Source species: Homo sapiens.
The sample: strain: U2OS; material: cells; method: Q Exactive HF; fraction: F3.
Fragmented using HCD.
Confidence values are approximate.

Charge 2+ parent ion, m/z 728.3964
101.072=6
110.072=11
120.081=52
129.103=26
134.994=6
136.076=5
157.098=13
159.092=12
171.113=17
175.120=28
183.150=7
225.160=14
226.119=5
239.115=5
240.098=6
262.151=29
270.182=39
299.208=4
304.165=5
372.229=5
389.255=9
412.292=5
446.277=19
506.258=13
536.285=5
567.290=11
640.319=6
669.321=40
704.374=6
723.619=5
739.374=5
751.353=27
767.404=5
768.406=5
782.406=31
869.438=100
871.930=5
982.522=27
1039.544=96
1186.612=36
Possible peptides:
#1 LGVFGLSLYTTER: near certain
PTMs: none
Calculated mass: 1454.7769 Da
Share of listed intensity explained: 70%
Cleavages seen: 10 of 12
Residues whose order the peaks leave open: L1-G2
Annotation:
101.072=6 "unassigned"
110.072=11 "unassigned"
120.081=52 "Imm-F"
129.103=26 "int(GV-CO)"
134.994=6 "unassigned"
136.076=5 "Imm-Y"
157.098=13 "int(GV)"
159.092=12 "unassigned"
171.113=17 "b2"
175.120=28 "y1"
183.150=7 "unassigned"
225.160=14 "unassigned"
226.119=5 "unassigned"
239.115=5 "unassigned"
240.098=6 "unassigned"
262.151=29 "unassigned"
270.182=39 "b3"
299.208=4 "unassigned"
304.165=5 "y2"
372.229=5 "unassigned"
389.255=9 "unassigned"
412.292=5 "unassigned"
446.277=19 "unassigned"
506.258=13 "y4"
536.285=5 "unassigned"
567.290=11 "unassigned"
640.319=6 "unassigned"
669.321=40 "y5"
704.374=6 "unassigned"
723.619=5 "unassigned"
739.374=5 "unassigned"
751.353=27 "unassigned"
767.404=5 "unassigned"
768.406=5 "unassigned"
782.406=31 "y6"
869.438=100 "y7"
871.930=5 "unassigned"
982.522=27 "y8"
1039.544=96 "y9"
1186.612=36 "y10"